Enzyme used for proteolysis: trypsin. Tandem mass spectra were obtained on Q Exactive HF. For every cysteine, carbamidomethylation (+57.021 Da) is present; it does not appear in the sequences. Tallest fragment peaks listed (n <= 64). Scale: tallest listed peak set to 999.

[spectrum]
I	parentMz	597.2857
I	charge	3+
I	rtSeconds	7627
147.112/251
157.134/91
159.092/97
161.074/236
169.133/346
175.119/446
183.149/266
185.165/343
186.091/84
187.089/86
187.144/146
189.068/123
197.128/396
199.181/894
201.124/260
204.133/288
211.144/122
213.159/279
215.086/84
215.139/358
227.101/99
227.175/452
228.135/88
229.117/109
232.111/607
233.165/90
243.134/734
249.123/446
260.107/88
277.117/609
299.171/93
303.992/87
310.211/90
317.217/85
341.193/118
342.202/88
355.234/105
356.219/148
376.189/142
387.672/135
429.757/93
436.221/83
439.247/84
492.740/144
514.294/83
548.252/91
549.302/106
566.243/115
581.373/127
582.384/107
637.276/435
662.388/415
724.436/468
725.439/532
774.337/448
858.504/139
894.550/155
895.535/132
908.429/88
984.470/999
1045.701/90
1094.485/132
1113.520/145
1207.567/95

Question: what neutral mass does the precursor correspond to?
It is 1788.835 Da, since (m/z − 1.00728) × 3 gives that value.

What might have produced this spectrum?
GMFEVLEPLHAMMER 0.99

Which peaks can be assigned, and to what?
- 984.47: y8
- 774.34: y6
- 175.12: y1
- 637.28: y5
- 161.07: a2
- 1113.52: y9
- 492.74: y8 2+
- 376.19: int FEV
- 387.67: y6 2+
- 189.07: b2
- 566.24: y4
- 548.25: y9-H2O 2+
- 342.20: int EVL

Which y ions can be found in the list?
y1, y4, y5, y6, y8 and y9.

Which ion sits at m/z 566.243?
The m/z 566.243 peak is y4, meaning the last 4 residues (MMER), charge 1+.